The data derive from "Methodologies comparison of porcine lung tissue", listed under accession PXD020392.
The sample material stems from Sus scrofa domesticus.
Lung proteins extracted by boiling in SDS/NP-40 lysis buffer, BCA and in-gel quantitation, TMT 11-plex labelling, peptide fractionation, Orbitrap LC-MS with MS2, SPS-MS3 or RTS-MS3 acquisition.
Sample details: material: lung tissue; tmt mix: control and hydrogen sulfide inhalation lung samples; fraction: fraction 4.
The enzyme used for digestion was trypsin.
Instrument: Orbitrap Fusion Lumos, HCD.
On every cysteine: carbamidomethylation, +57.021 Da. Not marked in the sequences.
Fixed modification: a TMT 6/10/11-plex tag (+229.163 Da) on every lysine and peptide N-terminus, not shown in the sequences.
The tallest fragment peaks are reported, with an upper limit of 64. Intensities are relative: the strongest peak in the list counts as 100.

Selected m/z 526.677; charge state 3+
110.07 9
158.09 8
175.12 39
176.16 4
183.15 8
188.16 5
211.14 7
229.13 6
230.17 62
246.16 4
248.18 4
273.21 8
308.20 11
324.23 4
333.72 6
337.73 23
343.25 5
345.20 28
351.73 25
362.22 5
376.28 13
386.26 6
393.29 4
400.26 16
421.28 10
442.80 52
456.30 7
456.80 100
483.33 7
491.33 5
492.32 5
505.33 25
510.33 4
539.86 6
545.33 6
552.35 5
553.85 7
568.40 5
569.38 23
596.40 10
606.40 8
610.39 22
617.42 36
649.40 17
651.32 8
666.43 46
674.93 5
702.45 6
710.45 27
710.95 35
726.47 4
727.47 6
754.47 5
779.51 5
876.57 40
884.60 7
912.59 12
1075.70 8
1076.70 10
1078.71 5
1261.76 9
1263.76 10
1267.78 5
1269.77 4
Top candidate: DKPLPPLLAR
Posterior probability: 99%
Formula: C68[13C]8H130N16[15N]2O17 | Backbone bonds with an ion: 9 of 9 | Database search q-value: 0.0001 | Stretches of unproven order: none
Fragment matches:
m/z 456.80: b4²⁺
m/z 230.17: tag ion
m/z 666.43: y6
m/z 876.57: y8
m/z 175.12: y1
m/z 617.42: y9²⁺
m/z 345.20: b1
m/z 505.33: b5²⁺
m/z 351.73: b2²⁺
m/z 569.38: y5
m/z 610.39: b7²⁺
m/z 649.40: y6-NH3
m/z 400.26: b3²⁺
m/z 912.59: b4
m/z 308.20: internal PLP
m/z 421.28: internal LPPL
m/z 158.09: y1-NH3
m/z 183.15: internal PL-CO
m/z 211.14: internal PL
m/z 553.85: b6²⁺
m/z 884.60: a4
m/z 702.45: b2
m/z 333.72: y6²⁺
m/z 229.13: y2-NH3
m/z 552.35: y5-NH3
m/z 568.40: internal KPL
m/z 779.51: y7
m/z 492.32: internal PPLLA
m/z 324.23: internal PLL
m/z 246.16: y2